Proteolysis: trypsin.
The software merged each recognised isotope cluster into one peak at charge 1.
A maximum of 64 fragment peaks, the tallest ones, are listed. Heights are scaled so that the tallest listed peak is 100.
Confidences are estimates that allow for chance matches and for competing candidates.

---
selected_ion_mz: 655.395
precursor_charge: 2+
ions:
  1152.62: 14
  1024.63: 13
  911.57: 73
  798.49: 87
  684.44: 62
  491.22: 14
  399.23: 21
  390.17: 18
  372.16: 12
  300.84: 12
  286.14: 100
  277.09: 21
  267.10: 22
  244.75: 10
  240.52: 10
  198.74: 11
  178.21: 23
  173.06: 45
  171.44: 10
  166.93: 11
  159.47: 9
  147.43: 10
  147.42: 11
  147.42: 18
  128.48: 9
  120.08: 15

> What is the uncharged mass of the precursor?
The calculation (m/z − 1.00728) × 2 returns 1308.775 Da.

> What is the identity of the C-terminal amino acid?
The residue is arginine (R).

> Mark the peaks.
684.44: y6; 798.49: y7 +N; 911.57: y8 +L; 173.06: b1 +[Carbamyl]-E; 286.14: b2 +L; 399.23: b3 +L

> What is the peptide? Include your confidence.
1) [Carbamyl]-ELLLNPVIISR (confidence 0.90)